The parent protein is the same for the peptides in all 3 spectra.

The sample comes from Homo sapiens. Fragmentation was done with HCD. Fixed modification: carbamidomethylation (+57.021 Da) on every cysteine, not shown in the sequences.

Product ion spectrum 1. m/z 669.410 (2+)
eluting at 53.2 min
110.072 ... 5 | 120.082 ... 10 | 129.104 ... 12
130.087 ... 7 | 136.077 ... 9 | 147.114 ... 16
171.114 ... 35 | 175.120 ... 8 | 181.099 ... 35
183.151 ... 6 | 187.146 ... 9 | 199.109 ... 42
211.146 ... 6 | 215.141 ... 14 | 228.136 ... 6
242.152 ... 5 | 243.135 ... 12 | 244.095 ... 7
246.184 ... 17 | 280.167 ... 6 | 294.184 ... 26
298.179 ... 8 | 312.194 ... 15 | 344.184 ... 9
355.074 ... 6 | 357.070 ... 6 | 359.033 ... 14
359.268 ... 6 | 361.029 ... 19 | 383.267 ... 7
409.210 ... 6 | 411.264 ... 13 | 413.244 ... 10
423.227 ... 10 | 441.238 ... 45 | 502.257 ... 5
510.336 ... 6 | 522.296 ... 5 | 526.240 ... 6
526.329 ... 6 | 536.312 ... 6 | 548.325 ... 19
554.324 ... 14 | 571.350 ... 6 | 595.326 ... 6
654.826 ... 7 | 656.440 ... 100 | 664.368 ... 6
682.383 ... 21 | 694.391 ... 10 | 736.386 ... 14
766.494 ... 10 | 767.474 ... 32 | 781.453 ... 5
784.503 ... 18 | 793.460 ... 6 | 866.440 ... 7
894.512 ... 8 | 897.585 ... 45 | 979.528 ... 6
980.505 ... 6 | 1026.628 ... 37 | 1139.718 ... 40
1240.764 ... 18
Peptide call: PTLELQPSLIVK (confident, 99%)
Peak identities: 656.44 (y_6) | 897.59 (y_8) | 441.24 (b_4) | 199.11 (b_2) | 1139.72 (y_10) | 1026.63 (y_9) | 171.11 (a_2) | 181.10 (b_2-H2O) | 767.47 (y_7-NH3) | 294.18 (b_3-H2O) | 682.38 (b_6) | 784.50 (y_7) | 1240.76 (y_11) | 246.18 (y_2) | 147.11 (y_1) | 312.19 (b_3) | 554.32 (b_5) | 215.14 (internal-TL) | 411.26 (internal-PSLI) | 243.14 (internal-LE) | 129.10 (y_1-H2O) | 413.24 (a_4) | 766.49 (y_7-H2O) | 423.23 (b_4-H2O) | 187.15 (internal-TL-CO) | 344.18 (internal-TLE) | 298.18 (internal-PSL) | 130.09 (y_1-NH3) | 359.27 (y_3) | 526.33 (a_5) | 510.34 (internal-PSLIV) | 664.37 (b_6-H2O) | 280.17 (internal-PSL-H2O) | 536.31 (b_5-H2O) | 242.15 (internal-LQ)

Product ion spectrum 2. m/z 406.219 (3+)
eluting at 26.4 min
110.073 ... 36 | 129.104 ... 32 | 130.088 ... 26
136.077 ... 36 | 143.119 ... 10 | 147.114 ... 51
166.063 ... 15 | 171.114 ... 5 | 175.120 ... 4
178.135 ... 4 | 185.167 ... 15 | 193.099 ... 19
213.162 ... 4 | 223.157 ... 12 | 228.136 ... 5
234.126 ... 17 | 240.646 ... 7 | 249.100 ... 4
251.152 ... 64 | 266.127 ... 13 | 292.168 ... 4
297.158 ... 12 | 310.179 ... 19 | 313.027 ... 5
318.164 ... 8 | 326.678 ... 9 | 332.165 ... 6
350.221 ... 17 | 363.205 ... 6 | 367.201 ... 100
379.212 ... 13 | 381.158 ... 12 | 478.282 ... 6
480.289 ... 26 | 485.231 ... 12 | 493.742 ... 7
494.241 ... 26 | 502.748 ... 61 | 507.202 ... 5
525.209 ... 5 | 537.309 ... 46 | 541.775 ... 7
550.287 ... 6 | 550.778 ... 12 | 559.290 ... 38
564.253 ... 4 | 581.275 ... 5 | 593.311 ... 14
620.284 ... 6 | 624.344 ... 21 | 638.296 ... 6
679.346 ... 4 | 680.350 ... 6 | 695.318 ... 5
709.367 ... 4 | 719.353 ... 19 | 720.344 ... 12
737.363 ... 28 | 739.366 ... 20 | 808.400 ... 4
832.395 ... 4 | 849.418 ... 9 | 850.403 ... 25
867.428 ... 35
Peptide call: VLHQDSGLGYK (confident, 99%)
Peak identities: 367.20 (y_3) | 251.15 (internal-LH) | 502.75 (y_9^2) | 147.11 (y_1) | 537.31 (y_5) | 559.29 (y_10^2) | 110.07 (imm. H) | 136.08 (imm. Y) | 867.43 (y_8) | 129.10 (y_1-H2O) | 737.36 (b_7) | 130.09 (y_1-NH3) | 494.24 (internal-LHQD) | 480.29 (y_4) | 850.40 (y_8-NH3) | 624.34 (y_6) | 739.37 (y_7) | 310.18 (y_2) | 719.35 (b_7-H2O) | 350.22 (b_3) | 185.17 (a_2) | 593.31 (b_5) | 379.21 (internal-LHQ) | 266.13 (internal-HQ) | 223.16 (internal-LH-CO) | 381.16 (internal-HQD) | 297.16 (b_5^2) | 550.78 (y_10-NH3^2) | 720.34 (b_7-NH3) | 143.12 (internal-GL-CO) | 849.42 (y_8-H2O) | 240.65 (y_4^2) | 493.74 (y_9-H2O^2) | 478.28 (b_4) | 332.17 (b_6-NH3^2) | 550.29 (y_10-H2O^2) | 228.14 (internal-GLG) | 171.11 (internal-GL) | 292.17 (y_2-H2O) | 709.37 (a_7) | 213.16 (b_2)

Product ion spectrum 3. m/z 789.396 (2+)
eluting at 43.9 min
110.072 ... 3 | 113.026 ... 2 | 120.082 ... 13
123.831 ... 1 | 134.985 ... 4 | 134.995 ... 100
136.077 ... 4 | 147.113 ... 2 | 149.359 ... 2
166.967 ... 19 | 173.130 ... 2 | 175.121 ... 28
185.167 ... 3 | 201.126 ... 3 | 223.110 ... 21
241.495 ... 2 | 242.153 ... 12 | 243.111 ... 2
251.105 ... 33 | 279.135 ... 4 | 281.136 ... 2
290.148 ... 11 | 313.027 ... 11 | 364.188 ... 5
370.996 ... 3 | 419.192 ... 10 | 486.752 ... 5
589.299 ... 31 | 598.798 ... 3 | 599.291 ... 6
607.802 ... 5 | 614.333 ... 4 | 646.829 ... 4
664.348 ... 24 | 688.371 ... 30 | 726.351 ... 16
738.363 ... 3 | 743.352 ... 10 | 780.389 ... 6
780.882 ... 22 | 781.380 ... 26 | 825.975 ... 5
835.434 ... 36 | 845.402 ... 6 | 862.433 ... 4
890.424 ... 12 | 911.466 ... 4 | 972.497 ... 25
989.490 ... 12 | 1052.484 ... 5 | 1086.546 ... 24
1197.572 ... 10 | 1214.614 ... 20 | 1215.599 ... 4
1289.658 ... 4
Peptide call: SYLQNHFVGLEDR (confident, 99%)
Peak identities: 835.43 (y_7) | 251.11 (b_2) | 589.30 (y_5) | 688.37 (y_6) | 175.12 (y_1) | 781.38 (prec-NH3^2 isotope) | 972.50 (y_8) | 664.35 (y_11^2) | 1086.55 (y_9) | 780.88 (prec-NH3^2) | 223.11 (a_2) | 1214.61 (y_10) | 120.08 (imm. F) | 890.42 (b_7) | 989.49 (b_8) | 242.15 (internal-LQ) | 290.15 (y_2) | 419.19 (y_3) | 743.35 (b_6) | 1197.57 (y_10-NH3) | 780.39 (prec-H2O^2) | 599.29 (y_10-NH3^2) | 364.19 (b_3) | 486.75 (y_8^2) | 607.80 (y_10^2) | 136.08 (imm. Y) | 862.43 (a_7) | 110.07 (imm. H) | 598.80 (y_10-H2O^2) | 243.11 (internal-QN)

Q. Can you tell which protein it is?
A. Terminal nucleotidyltransferase 5A (TENT5A, Q96IP4).

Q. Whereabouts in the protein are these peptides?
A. PTLELQPSLIVK (91-102), VLHQDSGLGYK (128-138), SYLQNHFVGLEDR (338-350).

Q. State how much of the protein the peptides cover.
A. They cover 36 of 442 residues (8%).